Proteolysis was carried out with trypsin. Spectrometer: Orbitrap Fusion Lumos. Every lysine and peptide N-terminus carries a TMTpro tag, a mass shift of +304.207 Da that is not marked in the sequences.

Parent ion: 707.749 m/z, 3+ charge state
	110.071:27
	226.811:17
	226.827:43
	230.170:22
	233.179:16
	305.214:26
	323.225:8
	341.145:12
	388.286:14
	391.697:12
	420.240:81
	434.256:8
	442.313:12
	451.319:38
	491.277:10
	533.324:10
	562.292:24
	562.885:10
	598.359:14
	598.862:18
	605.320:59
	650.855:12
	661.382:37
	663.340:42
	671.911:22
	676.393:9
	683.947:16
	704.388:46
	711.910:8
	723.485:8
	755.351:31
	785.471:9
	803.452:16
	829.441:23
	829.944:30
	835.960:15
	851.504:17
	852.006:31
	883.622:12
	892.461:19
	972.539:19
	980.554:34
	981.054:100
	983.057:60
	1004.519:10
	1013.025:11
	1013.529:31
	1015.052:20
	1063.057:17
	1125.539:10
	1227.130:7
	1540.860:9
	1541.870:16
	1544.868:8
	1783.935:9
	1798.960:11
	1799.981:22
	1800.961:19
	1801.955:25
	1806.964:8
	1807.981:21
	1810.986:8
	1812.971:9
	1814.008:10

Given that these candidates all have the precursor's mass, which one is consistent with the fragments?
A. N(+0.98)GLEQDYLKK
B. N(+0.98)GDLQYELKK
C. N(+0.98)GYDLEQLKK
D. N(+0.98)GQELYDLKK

Option C. In terms of matched b and y ions, the counts are 7 for A, 7 for B, 10 for C and 8 for D.

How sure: high
Interpreted peaks: 451.32 y1 +K, 883.62 y2 +K, 442.31 y2++, 562.89 y4++ +QL, 683.95 y6++ +LE, 851.50 y9++ +GYD, 420.24 b1 +N(+0.98), 755.35 b4 +GYD, 1125.54 b7 +LEQ, 835.96 b9++ +LK, 305.21 intact tag, 852.01 y9++ isotope